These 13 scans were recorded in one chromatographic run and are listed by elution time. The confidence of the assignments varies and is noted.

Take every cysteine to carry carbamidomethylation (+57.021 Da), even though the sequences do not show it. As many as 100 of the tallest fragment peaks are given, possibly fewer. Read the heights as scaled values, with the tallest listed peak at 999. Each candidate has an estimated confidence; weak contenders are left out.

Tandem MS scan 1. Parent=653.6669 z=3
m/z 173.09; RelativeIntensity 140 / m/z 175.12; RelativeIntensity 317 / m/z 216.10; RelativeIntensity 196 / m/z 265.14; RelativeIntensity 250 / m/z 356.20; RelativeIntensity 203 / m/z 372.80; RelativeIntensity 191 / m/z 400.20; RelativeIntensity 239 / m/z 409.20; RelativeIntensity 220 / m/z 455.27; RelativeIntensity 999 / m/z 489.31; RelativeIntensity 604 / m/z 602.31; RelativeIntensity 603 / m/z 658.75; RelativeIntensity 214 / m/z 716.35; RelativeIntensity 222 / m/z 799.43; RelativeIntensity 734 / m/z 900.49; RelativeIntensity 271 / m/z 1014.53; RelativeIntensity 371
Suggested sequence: RQAVM[Oxidation]NTQNTFYSVKR
Confidence in the match: 0.99
Also possible: none
Monoisotopic mass: 1957.9792 Da; Matched intensity: 86%
Ion assignments:
175.12	y1
216.10	int. NT
356.20	b3
400.20	b7-H2O(2+)
409.20	b7(2+)
455.27	b4
489.31	y4
602.31	b5
716.35	b6
799.43	y6
900.49	y7
1014.53	y8

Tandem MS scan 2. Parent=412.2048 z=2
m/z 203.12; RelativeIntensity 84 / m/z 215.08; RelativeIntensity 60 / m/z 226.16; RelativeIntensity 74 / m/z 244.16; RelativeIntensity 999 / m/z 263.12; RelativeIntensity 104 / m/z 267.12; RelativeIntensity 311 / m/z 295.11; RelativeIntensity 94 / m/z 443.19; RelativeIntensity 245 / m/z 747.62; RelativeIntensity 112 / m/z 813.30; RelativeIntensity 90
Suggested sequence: M[Oxidation]FGIDPK
Confidence in the match: 0.90
Also possible: none
Monoisotopic mass: 822.3946 Da; Matched intensity: 68%
Ion assignments:
226.16	y2-H2O
244.16	y2
267.12	a2
295.11	b2

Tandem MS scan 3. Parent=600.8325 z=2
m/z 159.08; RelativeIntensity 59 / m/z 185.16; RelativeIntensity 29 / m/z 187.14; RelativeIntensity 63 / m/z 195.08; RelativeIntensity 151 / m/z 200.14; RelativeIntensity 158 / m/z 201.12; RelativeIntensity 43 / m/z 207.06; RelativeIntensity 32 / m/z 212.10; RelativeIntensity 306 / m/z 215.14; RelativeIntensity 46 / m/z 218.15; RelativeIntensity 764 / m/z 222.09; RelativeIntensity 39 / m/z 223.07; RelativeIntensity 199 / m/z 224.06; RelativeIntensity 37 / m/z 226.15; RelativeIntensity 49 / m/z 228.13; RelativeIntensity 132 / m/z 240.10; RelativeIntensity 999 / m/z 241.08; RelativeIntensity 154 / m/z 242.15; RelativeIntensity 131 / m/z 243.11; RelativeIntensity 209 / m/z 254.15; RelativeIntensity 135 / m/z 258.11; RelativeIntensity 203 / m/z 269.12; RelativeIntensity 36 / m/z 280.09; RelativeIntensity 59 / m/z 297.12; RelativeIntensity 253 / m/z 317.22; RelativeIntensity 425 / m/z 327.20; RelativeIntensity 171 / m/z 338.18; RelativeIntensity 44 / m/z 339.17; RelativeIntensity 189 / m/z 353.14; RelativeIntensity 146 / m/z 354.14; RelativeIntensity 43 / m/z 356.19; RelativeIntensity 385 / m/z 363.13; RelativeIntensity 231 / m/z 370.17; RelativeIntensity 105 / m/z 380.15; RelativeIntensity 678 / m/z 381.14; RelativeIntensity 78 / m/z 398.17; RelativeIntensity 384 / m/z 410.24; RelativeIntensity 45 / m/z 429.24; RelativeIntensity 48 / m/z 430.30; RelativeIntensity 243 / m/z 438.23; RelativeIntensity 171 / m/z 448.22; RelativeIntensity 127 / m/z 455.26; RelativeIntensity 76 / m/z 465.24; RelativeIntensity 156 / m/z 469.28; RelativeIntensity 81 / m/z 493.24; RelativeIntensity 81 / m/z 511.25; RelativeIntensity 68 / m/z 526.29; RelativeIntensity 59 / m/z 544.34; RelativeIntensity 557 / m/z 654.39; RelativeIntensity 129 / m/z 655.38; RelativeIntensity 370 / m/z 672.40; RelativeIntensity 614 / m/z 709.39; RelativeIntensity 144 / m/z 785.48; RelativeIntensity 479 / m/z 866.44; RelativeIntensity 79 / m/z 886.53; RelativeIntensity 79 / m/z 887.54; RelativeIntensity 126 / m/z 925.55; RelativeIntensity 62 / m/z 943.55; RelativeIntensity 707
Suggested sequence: EQGTLQNLVAK
Confidence in the match: 0.99
Also possible: none
Monoisotopic mass: 1199.6510 Da; Matched intensity: 69%
Ion assignments:
159.08	int. GT
187.14	int. TL-CO
200.14	y2-H2O
201.12	y2-NH3
215.14	int. TL
218.15	y2
228.13	int. NL
240.10	b2-H2O
241.08	b2-NH3
242.15	int. LQ
243.11	int. QN
258.11	b2
297.12	b3-H2O
317.22	y3
327.20	int. NLV
356.19	int. LQN
398.17	b4-H2O
430.30	y4
455.26	int. QNLV
469.28	int. LQNL
511.25	b5-H2O
544.34	y5
655.38	y6-NH3
672.40	y6
785.48	y7
866.44	b8-H2O
886.53	y8
925.55	y9-H2O
943.55	y9

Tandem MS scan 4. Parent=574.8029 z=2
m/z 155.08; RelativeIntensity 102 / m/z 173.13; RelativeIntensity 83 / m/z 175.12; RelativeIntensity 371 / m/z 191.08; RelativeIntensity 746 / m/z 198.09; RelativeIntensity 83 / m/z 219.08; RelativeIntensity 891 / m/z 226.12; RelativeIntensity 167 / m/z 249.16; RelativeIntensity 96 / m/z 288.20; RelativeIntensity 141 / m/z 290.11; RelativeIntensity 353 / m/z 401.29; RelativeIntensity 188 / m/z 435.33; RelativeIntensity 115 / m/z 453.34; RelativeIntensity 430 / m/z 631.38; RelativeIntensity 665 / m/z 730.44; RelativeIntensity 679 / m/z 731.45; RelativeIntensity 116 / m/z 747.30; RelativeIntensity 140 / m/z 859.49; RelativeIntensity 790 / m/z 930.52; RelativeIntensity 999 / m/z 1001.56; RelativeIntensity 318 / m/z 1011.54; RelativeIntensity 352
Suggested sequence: M[Oxidation]AAEVTEIIR
Confidence in the match: 0.50
Also possible: M[Oxidation]AAEVTEILR, probability 0.50
These differ only by I and L, which have the same mass.
Ion assignments (top candidate):
155.08	b2-CH4SO
175.12	y1
191.08	a2
219.08	b2
226.12	b3-CH4SO
288.20	y2
290.11	b3
401.29	y3
631.38	y5
730.44	y6
859.49	y7
930.52	y8
1001.56	y9

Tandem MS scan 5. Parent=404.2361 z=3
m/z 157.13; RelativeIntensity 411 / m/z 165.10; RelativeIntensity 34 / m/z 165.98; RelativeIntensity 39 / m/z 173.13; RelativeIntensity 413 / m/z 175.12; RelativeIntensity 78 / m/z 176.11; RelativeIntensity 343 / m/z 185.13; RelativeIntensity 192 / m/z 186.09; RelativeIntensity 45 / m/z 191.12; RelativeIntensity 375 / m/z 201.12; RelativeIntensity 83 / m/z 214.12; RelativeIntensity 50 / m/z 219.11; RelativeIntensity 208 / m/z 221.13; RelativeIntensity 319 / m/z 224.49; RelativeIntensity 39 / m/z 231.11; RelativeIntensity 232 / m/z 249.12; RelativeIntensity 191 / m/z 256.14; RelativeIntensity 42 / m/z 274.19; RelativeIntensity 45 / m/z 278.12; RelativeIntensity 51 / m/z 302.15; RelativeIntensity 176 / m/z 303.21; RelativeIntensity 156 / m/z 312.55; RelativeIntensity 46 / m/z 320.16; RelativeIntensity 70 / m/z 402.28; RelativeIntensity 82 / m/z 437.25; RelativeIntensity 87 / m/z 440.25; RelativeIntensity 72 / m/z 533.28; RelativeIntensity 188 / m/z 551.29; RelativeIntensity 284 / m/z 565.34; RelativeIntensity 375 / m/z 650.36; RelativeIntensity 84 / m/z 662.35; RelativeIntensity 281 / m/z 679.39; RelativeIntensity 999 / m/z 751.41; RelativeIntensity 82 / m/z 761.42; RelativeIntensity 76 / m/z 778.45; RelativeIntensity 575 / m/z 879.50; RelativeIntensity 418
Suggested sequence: LAFTVNYVRK
Confidence in the match: 0.99
Also possible: none
Monoisotopic mass: 1209.6870 Da; Matched intensity: 78%
Ion assignments:
157.13	a2
173.13	int. TV-CO
185.13	b2
191.12	int. AF-CO
201.12	int. TV
214.12	int. VN
219.11	int. AF
221.13	int. FT-CO
231.11	int. FT-H2O
249.12	int. FT
302.15	int. AFT-H2O
303.21	y2
320.16	int. AFT
402.28	y3
440.25	y7(2+)
533.28	int. NYVR
565.34	y4
679.39	y5
761.42	y6-NH3
778.45	y6
879.50	y7

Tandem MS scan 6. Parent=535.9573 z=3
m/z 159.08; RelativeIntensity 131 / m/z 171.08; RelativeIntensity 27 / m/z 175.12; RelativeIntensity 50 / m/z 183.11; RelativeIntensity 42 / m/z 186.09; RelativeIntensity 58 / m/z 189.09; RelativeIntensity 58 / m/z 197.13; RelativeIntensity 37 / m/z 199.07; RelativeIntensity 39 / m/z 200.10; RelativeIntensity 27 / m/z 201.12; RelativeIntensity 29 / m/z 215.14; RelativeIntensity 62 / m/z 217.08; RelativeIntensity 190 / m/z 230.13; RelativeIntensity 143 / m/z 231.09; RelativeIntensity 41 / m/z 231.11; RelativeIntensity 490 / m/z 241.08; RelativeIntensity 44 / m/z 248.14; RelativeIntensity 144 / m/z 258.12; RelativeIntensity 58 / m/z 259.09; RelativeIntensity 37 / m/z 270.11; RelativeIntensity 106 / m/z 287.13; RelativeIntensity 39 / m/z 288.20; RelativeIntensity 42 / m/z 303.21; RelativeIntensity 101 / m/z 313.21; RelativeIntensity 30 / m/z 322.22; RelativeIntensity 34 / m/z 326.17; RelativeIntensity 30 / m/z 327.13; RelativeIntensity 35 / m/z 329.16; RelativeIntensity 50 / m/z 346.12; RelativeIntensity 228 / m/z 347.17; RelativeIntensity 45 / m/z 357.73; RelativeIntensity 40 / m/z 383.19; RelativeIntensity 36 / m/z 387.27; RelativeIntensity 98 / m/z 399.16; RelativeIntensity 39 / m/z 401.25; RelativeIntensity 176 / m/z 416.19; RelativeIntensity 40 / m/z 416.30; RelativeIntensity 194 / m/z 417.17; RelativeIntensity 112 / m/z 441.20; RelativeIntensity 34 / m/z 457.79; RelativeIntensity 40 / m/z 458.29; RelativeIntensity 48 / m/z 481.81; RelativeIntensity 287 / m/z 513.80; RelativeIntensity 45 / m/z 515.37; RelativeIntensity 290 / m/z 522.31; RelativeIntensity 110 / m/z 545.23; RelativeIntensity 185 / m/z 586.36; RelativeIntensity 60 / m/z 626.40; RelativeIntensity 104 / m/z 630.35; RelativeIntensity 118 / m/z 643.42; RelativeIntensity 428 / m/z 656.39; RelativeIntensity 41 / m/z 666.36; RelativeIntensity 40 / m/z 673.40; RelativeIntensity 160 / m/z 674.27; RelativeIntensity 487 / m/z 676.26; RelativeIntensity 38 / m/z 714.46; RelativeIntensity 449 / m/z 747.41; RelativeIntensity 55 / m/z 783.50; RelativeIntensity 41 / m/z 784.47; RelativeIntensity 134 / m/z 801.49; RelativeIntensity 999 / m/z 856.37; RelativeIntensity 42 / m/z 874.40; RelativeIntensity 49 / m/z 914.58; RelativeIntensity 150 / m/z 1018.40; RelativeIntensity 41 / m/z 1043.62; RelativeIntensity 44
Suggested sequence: QFASEEISAQVLRK
Confidence in the match: 0.99
Also possible: none
Monoisotopic mass: 1604.8522 Da; Matched intensity: 69%
Ion assignments:
159.08	int. AS
183.11	int. IS-H2O
189.09	int. SE-CO
199.07	int. SE-H2O
200.10	int. AQ
201.12	int. IS
217.08	int. SE
248.14	a2
258.12	b2-H2O
287.13	int. SAQ
303.21	y2
322.22	y5(2+)
329.16	b3-H2O
346.12	int. SEE
347.17	b3
357.73	y6(2+)
401.25	y7(2+)
416.19	b4-H2O
416.30	y3
457.79	y8(2+)
513.80	y9-NH3(2+)
515.37	y4
522.31	y9(2+)
545.23	b5-H2O
626.40	y5-NH3
630.35	y11(2+)
643.42	y5
674.27	b6-H2O
714.46	y6
784.47	y7-NH3
801.49	y7
874.40	b8-H2O
914.58	y8
1043.62	y9

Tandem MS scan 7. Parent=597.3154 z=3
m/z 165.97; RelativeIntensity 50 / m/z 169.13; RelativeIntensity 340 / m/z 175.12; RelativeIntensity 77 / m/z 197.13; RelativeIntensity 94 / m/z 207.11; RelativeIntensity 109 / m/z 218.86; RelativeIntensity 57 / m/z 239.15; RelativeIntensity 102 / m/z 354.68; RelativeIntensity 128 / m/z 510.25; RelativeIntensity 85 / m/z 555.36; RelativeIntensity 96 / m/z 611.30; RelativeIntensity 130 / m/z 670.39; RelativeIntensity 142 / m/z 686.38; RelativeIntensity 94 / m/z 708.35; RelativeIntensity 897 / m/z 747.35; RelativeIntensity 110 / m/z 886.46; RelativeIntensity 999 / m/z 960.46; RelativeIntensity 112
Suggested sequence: VRVTVDTDPVPTSFEK
Confidence in the match: 0.90
Also possible: none
Monoisotopic mass: 1788.9258 Da; Matched intensity: 83%
Ion assignments:
169.13	int. PV-CO
197.13	int. PV
239.15	b2-NH3
354.68	y6(2+)
510.25	y4
555.36	b5
611.30	y5
670.39	b6
708.35	y6
886.46	b8

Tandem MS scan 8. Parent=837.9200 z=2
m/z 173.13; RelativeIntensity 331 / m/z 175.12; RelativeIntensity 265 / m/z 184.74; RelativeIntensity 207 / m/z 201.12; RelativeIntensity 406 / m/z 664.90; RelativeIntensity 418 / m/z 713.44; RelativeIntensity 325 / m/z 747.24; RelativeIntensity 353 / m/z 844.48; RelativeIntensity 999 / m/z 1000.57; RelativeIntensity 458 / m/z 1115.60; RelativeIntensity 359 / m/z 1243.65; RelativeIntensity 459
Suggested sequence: SIACGADGVMIGSPIAR
Confidence in the match: 0.90
Also possible: none
Monoisotopic mass: 1673.8229 Da; Matched intensity: 79%
Ion assignments:
173.13	a2
175.12	y1
201.12	b2
713.44	y7
844.48	y8
1000.57	y10
1115.60	y11
1243.65	y13

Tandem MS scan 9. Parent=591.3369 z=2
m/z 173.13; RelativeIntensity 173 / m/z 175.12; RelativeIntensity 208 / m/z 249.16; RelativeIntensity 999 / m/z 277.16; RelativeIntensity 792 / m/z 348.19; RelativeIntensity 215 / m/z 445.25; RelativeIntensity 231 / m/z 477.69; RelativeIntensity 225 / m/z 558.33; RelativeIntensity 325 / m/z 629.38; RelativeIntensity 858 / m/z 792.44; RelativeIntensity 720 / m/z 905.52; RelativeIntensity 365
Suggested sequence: LYLYALAAAGR
Confidence in the match: 0.99
Also possible: none
Monoisotopic mass: 1180.6604 Da; Matched intensity: 92%
Ion assignments:
175.12	y1
249.16	a2
277.16	b2
348.19	int. LYA
445.25	y5
558.33	y6
629.38	y7
792.44	y8
905.52	y9

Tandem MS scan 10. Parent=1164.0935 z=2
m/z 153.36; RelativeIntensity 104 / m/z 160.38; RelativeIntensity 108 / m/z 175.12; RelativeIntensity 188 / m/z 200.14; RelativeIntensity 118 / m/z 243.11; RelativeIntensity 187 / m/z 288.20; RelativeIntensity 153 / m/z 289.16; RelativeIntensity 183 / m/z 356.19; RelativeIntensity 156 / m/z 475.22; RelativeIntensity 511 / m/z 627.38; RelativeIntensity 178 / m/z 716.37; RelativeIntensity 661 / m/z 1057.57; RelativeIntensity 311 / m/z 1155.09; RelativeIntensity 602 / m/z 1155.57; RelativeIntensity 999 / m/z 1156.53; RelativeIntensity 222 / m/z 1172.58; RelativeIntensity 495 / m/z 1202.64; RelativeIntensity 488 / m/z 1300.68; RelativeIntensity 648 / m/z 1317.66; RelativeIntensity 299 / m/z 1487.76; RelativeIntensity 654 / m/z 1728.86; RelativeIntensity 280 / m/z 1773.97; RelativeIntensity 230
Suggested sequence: ENKNLADEIKDLLDQLGEGGR
Confidence in the match: 0.90
Also possible: none
Monoisotopic mass: 2326.1765 Da; Matched intensity: 63%
Ion assignments:
175.12	y1
289.16	y3
475.22	y5
716.37	y7
1057.57	y10
1155.09	parent-H2O(2+)
1155.57	parent-NH3(2+)
1172.58	y11
1300.68	y12
1728.86	y16

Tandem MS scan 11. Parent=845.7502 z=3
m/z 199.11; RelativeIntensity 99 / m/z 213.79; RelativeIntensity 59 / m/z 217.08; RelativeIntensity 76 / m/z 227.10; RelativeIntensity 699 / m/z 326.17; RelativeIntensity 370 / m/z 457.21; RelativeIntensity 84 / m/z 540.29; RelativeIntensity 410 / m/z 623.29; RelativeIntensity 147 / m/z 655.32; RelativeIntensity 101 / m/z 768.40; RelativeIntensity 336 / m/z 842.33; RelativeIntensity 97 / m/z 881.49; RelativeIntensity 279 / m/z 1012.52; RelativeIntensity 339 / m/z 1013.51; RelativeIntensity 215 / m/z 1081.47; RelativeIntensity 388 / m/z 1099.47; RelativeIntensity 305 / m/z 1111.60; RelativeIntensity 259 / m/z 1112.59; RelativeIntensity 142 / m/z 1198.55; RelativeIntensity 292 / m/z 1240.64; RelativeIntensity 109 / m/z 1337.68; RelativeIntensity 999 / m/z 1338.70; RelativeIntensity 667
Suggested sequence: GVGGHTGGPYDTVPEVMILDAFFR
Confidence in the match: 0.90
Also possible: none
Monoisotopic mass: 2534.2264 Da; Matched intensity: 82%
Ion assignments:
199.11	int. PE-CO
217.08	int. DT
227.10	int. PE
326.17	int. VPE
457.21	int. PEVM
540.29	y4
623.29	b8
655.32	y5
768.40	y6
881.49	y7
1012.52	y8
1081.47	b12-H2O
1099.47	b12
1111.60	y9
1198.55	b13
1240.64	y10
1337.68	y11

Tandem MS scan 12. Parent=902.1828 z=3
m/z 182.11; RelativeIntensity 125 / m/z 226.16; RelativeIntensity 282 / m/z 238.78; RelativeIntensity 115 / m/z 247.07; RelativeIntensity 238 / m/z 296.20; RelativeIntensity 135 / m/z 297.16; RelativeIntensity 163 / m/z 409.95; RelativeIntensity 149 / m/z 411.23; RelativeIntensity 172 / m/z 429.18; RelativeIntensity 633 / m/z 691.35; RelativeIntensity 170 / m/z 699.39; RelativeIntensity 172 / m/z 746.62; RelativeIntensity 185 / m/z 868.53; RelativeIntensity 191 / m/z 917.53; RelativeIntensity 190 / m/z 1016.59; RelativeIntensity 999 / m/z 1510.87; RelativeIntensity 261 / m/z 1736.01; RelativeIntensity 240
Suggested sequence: MDLSLIPAQPKPGLINVLIEITGGSK
Confidence in the match: 0.60
Also possible: something unlisted, probability 0.40
Ion assignments:
226.16	int. PK
247.07	b2
429.18	b4-H2O
691.35	y7
868.53	y17(2+)
917.53	y9
1016.59	y10
1510.87	y15
1736.01	y17

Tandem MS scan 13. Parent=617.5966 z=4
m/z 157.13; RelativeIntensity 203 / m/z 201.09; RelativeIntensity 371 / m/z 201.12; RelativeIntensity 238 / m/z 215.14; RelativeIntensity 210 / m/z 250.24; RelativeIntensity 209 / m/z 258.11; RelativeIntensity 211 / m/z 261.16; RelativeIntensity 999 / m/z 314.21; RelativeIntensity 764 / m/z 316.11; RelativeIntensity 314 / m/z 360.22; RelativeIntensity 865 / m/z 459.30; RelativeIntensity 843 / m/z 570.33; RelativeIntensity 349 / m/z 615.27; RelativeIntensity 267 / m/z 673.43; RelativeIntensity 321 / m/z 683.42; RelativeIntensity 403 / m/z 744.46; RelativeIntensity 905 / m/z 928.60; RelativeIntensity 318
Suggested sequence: AGQSLLIIAEDIEGEALATLVVNK
Confidence in the match: 0.90
Also possible: none
Monoisotopic mass: 2466.3581 Da; Matched intensity: 87%
Ion assignments:
201.09	int. AE
201.12	int. SL
215.14	int. TL
258.11	int. GEA
261.16	y2
314.21	int. SLL
316.11	int. AED
360.22	y3
459.30	y4
570.33	b6
673.43	y6
683.42	b7
744.46	y7

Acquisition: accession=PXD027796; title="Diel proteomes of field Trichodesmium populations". Sample details: organism: Trichodesmium; material: colonies of mixed morphology; setting: open ocean surface, subtropical Atlantic; extract: SDS protein extract, tryptic digest. The proteins were cleaved with trypsin. Mass spectrometer: Q Exactive HF.